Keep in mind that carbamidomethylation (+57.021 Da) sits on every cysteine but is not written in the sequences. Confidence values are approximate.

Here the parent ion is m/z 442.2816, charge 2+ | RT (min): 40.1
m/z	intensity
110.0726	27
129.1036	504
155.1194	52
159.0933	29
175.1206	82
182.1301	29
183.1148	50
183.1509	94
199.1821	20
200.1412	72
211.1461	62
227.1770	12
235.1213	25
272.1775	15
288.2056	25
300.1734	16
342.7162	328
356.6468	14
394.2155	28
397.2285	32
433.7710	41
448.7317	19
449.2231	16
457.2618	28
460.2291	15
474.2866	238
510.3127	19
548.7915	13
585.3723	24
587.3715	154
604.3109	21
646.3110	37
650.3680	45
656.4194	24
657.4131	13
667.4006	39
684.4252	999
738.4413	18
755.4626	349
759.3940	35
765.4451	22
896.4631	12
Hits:
#1 KAPLWLR | very strong
Precursor error: +5.3 ppm; Backbone bonds with an ion: 6 of 6
Annotation: 159.0933 imm(W), 175.1206 y1, 182.1301 b2-H2O, 183.1148 b2-NH3, 183.1509 internal PL-CO, 200.1412 b2, 211.1461 internal PL, 272.1775 internal LW-CO, 288.2056 y2, 300.1734 internal LW, 342.7162 y5(2+), 397.2285 internal PLW, 433.7710 p-NH3(2+), 457.2618 y3-NH3, 474.2866 y3, 510.3127 internal PLWL, 587.3715 y4, 667.4006 y5-NH3, 684.4252 y5, 738.4413 y6-NH3, 755.4626 y6

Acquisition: The sample was taken from Homo sapiens. The enzyme used for digestion was trypsin. Fragmented by HCD.